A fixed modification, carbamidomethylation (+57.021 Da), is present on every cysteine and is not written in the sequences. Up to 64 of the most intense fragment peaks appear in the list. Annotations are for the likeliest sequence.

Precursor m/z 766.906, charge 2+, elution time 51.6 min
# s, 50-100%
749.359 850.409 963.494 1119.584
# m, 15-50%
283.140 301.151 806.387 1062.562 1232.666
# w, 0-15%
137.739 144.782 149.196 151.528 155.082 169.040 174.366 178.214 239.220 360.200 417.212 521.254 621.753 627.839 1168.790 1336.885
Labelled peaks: 360.200 (y3), 749.359 (y6), 850.409 (y7), 963.494 (y8), 1062.562 (y9), 1119.584 (y10), 1232.666 (y11), 301.151 (b3), 155.082 (b2-H2O), 283.140 (b3-H2O)
Call: ATQIGVITPYEGQR (confidence 99%)
PTMs: none; Formula: C67H109N19O22; Calculated mass: 1531.7995 Da; Share of listed intensity explained: 76%; Protein: Regulator of nonsense transcripts 1, putative (PBANKA_1203700, A0A509AQ05); Location: 963-976; Taxon: Plasmodium berghei; Precursor neutral mass: 1531.797 Da

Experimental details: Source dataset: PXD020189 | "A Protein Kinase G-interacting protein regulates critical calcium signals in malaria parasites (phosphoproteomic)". The sample was prepared from Plasmodium berghei ANKA. Sample conditions: strain: ANKA. Proteins were subjected to digestion with trypsin. MS instrument: Orbitrap Fusion Lumos.